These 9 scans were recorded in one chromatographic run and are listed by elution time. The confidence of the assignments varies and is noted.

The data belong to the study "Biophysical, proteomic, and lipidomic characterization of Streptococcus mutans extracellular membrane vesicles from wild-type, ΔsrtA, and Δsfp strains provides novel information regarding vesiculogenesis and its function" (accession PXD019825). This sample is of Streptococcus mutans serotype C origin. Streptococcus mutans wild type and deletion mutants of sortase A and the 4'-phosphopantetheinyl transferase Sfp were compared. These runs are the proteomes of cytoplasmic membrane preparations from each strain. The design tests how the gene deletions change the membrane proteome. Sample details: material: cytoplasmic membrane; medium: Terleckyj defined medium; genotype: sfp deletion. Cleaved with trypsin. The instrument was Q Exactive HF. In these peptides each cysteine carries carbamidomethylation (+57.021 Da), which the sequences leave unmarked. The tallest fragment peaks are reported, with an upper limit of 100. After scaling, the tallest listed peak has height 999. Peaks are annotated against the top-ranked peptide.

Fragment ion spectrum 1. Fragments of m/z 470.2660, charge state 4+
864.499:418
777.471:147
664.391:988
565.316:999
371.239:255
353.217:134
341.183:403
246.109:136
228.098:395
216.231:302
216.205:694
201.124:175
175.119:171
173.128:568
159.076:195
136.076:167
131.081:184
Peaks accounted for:
m/z 175.119: y1 +R
m/z 371.239: y3 +PV
m/z 565.316: y5 +GH
m/z 664.391: y6 +V
m/z 777.471: y7 +I
m/z 864.499: y8 +S
m/z 131.081: SA-CO internal
m/z 159.076: SA internal
m/z 173.128: TV-CO internal
m/z 201.124: TV internal
m/z 228.098: SAS-H2O internal
m/z 246.109: SAS internal
Candidate: AKDIDTVISASIVGHPVR
Confidence: probable

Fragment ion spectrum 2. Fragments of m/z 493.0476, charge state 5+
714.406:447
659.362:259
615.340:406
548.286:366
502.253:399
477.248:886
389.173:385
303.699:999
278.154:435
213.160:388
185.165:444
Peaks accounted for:
m/z 278.154: y2 +MK
m/z 477.248: y4 +AQ
m/z 548.286: y5 +A
m/z 389.173: b3 +NHH
m/z 502.253: b4 +L
m/z 615.340: b5 +I
m/z 714.406: b6 +V
m/z 185.165: IV-CO internal
m/z 213.160: IV internal
Candidate: NHHLIVLAEGVMHGEEFAAQMK
Confidence: probable

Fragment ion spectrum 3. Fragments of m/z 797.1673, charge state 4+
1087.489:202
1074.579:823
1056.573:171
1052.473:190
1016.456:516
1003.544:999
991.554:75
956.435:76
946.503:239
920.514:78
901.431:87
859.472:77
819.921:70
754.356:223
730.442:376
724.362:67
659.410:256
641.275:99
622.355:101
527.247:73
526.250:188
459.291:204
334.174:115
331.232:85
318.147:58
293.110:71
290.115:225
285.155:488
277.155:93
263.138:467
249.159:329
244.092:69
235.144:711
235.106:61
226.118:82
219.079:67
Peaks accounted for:
m/z 331.232: y3 +LAK
m/z 459.291: y4 +Q
m/z 659.410: y6 +SL
m/z 730.442: y7 +A
m/z 859.472: y8 +E
m/z 946.503: y9 +S
m/z 1003.544: y10 +G
m/z 1074.579: y11 +A
m/z 263.138: b2 +VY
m/z 334.174: b3 +A
m/z 956.435: b8
m/z 819.921: b14++
m/z 1056.573: y11-H2O
m/z 235.144: a2
m/z 219.079: AM[+15.9949] internal
m/z 235.106: YA internal
m/z 290.115: AAM[+15.9949] internal
Candidate: VYATYTQEQVDKIVAAM[+15.9949]ALAGSEASLQLAK
Confidence: probable

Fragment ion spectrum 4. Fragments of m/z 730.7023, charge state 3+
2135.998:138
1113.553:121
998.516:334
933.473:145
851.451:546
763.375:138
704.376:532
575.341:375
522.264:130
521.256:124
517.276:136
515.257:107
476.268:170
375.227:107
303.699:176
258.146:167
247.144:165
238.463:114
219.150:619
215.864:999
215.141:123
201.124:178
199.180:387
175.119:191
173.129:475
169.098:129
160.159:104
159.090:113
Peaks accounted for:
m/z 375.227: y3 +VEK
m/z 476.268: y4 +T
m/z 575.341: y5 +V
m/z 704.376: y6 +E
m/z 851.451: y7 +F
m/z 998.516: y8 +F
m/z 247.144: b2 +FV
m/z 522.264: b5 +AGF
m/z 258.146: y2-H2O
m/z 219.150: a2
m/z 169.098: PA internal
m/z 173.129: VT-CO internal
m/z 201.124: VT internal
Candidate: FVAGFIGSPAMNFFEVTVEK
Confidence: probable

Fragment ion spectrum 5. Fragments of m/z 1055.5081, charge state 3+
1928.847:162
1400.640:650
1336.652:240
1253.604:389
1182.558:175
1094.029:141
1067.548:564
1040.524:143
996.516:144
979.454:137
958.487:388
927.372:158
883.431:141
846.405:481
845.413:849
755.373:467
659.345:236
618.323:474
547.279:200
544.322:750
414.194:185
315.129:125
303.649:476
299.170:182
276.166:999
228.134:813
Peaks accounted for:
m/z 276.166: y2 +TR
m/z 547.279: y5 +GVD
m/z 618.323: y6 +A
m/z 755.373: y7 +H
m/z 883.431: y8 +Q
m/z 996.516: y9 +L
m/z 1067.548: y10 +A
m/z 1182.558: y11 +D
m/z 1253.604: y12 +A
m/z 1400.640: y13 +M[+15.9949]
m/z 228.134: b2 +VQ
m/z 299.170: b3 +A
m/z 414.194: b4 +D
m/z 979.454: b9
m/z 1336.652: y13-CH4SO
m/z 315.129: QAD internal
Candidate: VQADYTGMLGTVMNALVM[+15.9949]ADALQHAGVDTR
Confidence: likely
Next best: VQADYTGMLGTVM[+15.9949]NALVMADALQHAGVDTR, unlikely
Positional isomers that this scan does not fully resolve.

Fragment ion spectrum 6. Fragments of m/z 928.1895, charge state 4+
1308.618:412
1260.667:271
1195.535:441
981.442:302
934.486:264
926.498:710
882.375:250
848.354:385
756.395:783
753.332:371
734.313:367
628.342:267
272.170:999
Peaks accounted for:
m/z 272.170: y2 +PR
m/z 628.342: y5 +EQV
m/z 756.395: y6 +Q
m/z 926.498: y8 +GL
m/z 734.313: b6
m/z 848.354: b7 +N
Candidate: VPQDYMNSNQFDEYLIQVEHDFAGLQEQVPR
Confidence: possible

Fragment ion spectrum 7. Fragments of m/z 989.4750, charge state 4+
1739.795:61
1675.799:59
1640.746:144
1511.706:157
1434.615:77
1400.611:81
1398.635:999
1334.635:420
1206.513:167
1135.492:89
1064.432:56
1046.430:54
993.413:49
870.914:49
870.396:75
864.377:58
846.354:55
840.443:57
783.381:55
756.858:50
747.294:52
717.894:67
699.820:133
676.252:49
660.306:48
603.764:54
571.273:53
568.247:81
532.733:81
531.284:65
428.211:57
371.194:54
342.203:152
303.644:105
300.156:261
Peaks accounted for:
m/z 531.284: y4
m/z 783.381: y6 +HD
m/z 1398.635: y11
m/z 699.820: y11++
m/z 1511.706: y12 +L
m/z 1640.746: y13 +E
m/z 1739.795: y14 +V
m/z 864.377: b8
m/z 993.413: b9 +E
m/z 1135.492: b11 +AA
m/z 1206.513: b12 +A
m/z 1434.615: b14 +ID
m/z 1334.635: y11-CH4SO
m/z 676.252: b6-H2O
m/z 747.294: b7-H2O
m/z 846.354: b8-H2O
m/z 1046.430: b10-H2O
m/z 300.156: AVE internal
m/z 342.203: IDL internal
m/z 428.211: NAEI internal
Candidate: ETAYNDAVEAAAIDLAVANAEIVELPEEM[+15.9949]IHDEVQR
Confidence: probable

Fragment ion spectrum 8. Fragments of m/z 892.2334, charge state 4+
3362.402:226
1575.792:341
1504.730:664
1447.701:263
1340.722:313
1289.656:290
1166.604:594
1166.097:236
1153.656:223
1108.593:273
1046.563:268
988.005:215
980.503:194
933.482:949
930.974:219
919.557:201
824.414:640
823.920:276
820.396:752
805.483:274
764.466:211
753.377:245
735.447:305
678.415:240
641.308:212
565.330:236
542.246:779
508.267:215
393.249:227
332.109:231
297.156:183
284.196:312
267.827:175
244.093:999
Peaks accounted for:
m/z 820.396: y7
m/z 933.482: y8 +L
m/z 1046.563: y9 +I
m/z 1289.656: y11 +NE
m/z 1447.701: y13 +SA
m/z 1504.730: y14 +G
m/z 1575.792: y15 +A
m/z 823.920: y16++ +A
m/z 930.974: y18++ +TL
m/z 980.503: y19++ +V
m/z 284.196: b3 +GLL
m/z 565.330: b6-NH3
m/z 678.415: b7-NH3
m/z 764.466: b8-H2O
m/z 244.093: NE internal
m/z 332.109: TDD internal
m/z 542.246: PITDD internal
m/z 641.308: PITDDV internal
Candidate: GLLLNALSIAPITDDVVTLAAGSANEILTAEDKEK
Confidence: probable

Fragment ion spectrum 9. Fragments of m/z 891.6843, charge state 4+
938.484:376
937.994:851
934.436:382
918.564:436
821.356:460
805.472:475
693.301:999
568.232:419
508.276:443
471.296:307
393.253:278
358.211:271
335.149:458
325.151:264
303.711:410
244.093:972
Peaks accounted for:
m/z 335.149: y2 +CR
m/z 693.301: y6
m/z 821.356: y7 +Q
m/z 934.436: y8 +I
m/z 358.211: PLF internal
m/z 471.296: LPLF internal
Candidate: FAYTYDKNEEEEAELPLFLLTLIQGVSDCR
Confidence: possible